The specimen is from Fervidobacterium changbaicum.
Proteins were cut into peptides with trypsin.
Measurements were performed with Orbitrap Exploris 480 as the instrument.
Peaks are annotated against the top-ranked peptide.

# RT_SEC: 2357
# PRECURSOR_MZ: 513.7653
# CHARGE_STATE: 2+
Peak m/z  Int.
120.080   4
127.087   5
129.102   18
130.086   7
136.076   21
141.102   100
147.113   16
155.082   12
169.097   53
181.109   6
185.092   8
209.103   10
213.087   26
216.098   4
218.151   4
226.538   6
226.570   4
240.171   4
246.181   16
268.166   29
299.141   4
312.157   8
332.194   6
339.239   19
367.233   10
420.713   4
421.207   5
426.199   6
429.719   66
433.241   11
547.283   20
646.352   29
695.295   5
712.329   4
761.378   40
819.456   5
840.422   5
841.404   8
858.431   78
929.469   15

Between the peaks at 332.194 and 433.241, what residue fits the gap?
Gap of 101.047 observed, consistent with residue mass 101.048 for threonine (T).

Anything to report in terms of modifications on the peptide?
No.

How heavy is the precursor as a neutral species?
Result 1025.516 Da; calc: (m/z − 1.00728) × 2.

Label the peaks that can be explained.
147.113 y1 +K, 218.151 y2 +A, 332.194 y3 +N, 433.241 y4 +T, 547.283 y5 +N, 646.352 y6 +V, 761.378 y7 +D, 858.431 y8 +P, 429.719 y8^2+, 929.469 y9 +A, 169.097 b2 +PA, 129.102 y1-H2O, 130.086 y1-NH3, 840.422 y8-H2O, 841.404 y8-NH3, 420.713 y8-H2O^2+, 421.207 y8-NH3^2+, 141.102 a2, 185.092 internal PD-CO, 213.087 internal PD, 216.098 internal NT, 312.157 internal PDV, 426.199 internal PDVN

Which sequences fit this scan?
PAPDVNTNAK, firm, 99%